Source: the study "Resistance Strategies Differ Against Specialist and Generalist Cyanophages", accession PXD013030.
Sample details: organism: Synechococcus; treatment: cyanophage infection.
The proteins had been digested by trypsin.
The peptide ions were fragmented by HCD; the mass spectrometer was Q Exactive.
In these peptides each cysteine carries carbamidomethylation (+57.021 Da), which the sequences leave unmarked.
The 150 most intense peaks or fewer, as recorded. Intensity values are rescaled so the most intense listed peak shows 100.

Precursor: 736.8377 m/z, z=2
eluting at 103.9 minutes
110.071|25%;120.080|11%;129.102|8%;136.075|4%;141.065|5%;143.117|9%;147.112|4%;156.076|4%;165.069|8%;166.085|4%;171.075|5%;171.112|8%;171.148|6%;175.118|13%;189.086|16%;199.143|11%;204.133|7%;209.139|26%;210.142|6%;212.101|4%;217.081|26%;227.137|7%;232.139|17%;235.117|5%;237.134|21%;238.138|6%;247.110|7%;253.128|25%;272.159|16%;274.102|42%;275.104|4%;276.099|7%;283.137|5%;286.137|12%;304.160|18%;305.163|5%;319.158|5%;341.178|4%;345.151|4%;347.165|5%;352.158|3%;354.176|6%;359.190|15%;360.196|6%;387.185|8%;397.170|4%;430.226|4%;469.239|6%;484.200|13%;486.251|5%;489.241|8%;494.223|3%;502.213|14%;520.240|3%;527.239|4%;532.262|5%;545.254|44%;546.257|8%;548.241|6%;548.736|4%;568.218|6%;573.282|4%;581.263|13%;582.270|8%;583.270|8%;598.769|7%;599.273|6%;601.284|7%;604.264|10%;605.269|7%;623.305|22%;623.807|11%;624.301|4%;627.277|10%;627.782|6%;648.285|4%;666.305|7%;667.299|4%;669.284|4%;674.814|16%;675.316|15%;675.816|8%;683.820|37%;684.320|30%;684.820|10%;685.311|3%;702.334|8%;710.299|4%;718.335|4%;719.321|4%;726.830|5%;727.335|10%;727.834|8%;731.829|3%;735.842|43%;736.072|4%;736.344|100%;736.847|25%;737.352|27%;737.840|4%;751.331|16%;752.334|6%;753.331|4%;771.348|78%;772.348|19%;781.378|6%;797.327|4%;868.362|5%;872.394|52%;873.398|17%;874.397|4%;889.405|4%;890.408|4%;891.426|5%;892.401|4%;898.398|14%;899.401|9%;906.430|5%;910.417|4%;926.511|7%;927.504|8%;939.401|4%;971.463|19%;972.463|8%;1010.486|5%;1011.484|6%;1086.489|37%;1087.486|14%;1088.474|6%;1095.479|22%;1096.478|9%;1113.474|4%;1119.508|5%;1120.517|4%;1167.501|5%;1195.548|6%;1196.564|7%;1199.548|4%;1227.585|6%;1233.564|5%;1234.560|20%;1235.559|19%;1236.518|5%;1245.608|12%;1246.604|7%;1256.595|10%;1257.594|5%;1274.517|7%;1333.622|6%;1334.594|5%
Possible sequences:
- SEGLDVTPEPEDGK	0.99
Modifications: none
Chemical formula: C61H97N15O27
Theoretical neutral mass: 1471.6678 Da
Error: -4.7 ppm
Share of listed intensity explained: 32%
Cleavages seen: 10 of 13
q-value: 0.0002
Annotated peaks: y(7) 771.348, y(8) 872.394, y(5) 545.254, b(3) 274.102, y(10) 1086.489, b(2) 217.081, y(7)+i 772.348, y(9) 971.463, y(8)+i 873.398, a(2) 189.086, a(4) 359.190, b(5) 502.213, y(10)+i 1087.486, b(5)-18 484.200, GLD internal 286.137, y(12) 1256.595, y(5)+i 546.257, y(1)-18 129.102, b(4) 387.185, b(7) 702.334, y(9)+i 972.463, y(2) 204.133, b(6) 601.284, PEPED internal 568.218, a(4)+i 360.196, y(12)+i 1257.594, y(3) 319.158, b(9)-18 910.417, y(8)+2i 874.397, b(3)+i 275.104, y(1) 147.112, a(6) 573.282, y(5)-18 527.239